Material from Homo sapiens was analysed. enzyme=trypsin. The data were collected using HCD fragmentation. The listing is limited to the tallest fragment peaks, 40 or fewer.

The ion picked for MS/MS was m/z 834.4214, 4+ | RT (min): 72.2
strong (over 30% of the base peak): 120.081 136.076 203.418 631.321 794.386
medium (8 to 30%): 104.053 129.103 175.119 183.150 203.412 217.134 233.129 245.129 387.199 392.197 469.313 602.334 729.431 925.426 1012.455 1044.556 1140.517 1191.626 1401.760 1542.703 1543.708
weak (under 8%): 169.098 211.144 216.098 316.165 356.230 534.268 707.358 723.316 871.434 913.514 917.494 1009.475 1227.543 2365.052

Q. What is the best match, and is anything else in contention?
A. {"KVGALPYPSMFPLPFFPAFSQSMYPFPDR": 0.99}

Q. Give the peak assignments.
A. 631.321: y5 | 120.081: imm(F) | 794.386: y6 | 136.076: imm(Y) | 245.129: internal FP | 1191.626: b11 | 1012.455: y8 | 217.134: internal FP-CO | 387.199: y3 | 104.053: imm(M) | 175.119: y1 | 925.426: y7 | 1044.556: b10 | 469.313: b5 | 729.431: b7 | 1543.708: y13+i | 392.197: internal PFF | 602.334: internal PLPFF | 1542.703: y13 | 1401.760: b13 | 1140.517: y9 | 1227.543: y10 | 316.165: y5²⁺ | 707.358: internal PFFPAF | 216.098: internal SQ | 534.268: y4 | 913.514: b9 | 356.230: b4 | 723.316: internal PYPSMF | 211.144: b2-NH3 | 169.098: internal PA